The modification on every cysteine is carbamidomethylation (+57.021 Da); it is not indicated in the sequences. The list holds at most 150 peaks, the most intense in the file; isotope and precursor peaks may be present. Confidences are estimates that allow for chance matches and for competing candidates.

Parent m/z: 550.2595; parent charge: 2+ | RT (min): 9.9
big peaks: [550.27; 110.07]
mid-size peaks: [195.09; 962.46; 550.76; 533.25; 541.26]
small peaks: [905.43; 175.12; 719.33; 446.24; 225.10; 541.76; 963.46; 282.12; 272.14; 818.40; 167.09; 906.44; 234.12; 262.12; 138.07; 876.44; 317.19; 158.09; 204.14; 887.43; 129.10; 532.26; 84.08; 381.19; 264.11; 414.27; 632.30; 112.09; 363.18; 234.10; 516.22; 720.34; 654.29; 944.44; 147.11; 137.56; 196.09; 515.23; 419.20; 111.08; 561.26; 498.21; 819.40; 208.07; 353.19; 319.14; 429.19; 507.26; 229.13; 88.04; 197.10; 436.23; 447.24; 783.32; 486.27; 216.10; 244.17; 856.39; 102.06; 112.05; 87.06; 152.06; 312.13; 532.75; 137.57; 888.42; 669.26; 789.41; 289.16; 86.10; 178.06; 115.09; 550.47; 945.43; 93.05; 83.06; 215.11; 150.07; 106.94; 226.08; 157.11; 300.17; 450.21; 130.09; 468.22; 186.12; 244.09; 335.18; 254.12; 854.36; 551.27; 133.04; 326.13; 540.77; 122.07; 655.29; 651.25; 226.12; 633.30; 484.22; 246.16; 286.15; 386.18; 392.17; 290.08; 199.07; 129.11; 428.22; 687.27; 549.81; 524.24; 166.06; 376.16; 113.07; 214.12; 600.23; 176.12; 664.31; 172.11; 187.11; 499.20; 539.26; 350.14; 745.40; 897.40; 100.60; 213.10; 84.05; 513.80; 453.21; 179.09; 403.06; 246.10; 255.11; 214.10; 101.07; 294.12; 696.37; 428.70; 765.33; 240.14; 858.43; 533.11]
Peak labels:
  175.12 y1 +R
  246.16 y2 +A
  317.19 y3 +A
  446.24 y4 +E
  561.26 y5 +D
  632.30 y6 +A
  719.33 y7 +S
  818.40 y8 +V
  905.43 y9 +S
  962.46 y10 +G
  195.09 b2 +HG
  282.12 b3 +S
  381.19 b4 +V
  468.22 b5 +S
  539.26 b6 +A
  654.29 b7 +D
  783.32 b8 +E
  392.17 b8^2
  854.36 b9 +A
  157.11 y1-H2O
  158.09 y1-NH3
  229.13 y2-NH3
  300.17 y3-NH3
  428.22 y4-H2O
  887.43 y9-H2O
  888.42 y9-NH3
  944.44 y10-H2O
  945.43 y10-NH3
  264.11 b3-H2O
  363.18 b4-H2O
  450.21 b5-H2O
  167.09 a2
  254.12 a3
  353.19 a4
  541.26 prec-H2O^2
  187.11 SV internal
  84.05 E-H2O immonium
  88.04 D immonium
  102.06 E immonium
  110.07 H immonium
  112.09 R-NH3 immonium
  129.11 R immonium
  111.08 H immonium iso1
  176.12 y1 iso1
  196.09 b2 iso1
  447.24 y4 iso1
  541.76 prec-H2O^2 iso1
  633.30 y6 iso1
  655.29 b7 iso1
  720.34 y7 iso1
  819.40 y8 iso1
  906.44 y9 iso1
  963.46 y10 iso1
Proposed peptides:
  HGSVSADEAAR | firm
Molecular formula: C43H70N16O18
Precursor mass error: -0.9 ppm
Bond coverage: 10 of 10
Protein match: Ceroid-lipofuscinosis neuronal protein 6 (CLN6, Q9NWW5)
Residues the ladder does not order: none

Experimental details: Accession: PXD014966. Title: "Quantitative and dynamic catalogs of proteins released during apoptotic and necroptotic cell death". Sample species: Homo sapiens. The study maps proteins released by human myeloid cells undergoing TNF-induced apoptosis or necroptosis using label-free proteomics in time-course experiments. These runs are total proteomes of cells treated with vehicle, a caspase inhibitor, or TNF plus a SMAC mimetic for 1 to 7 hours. Enzyme used for proteolysis: trypsin. The peptide ions were fragmented by HCD.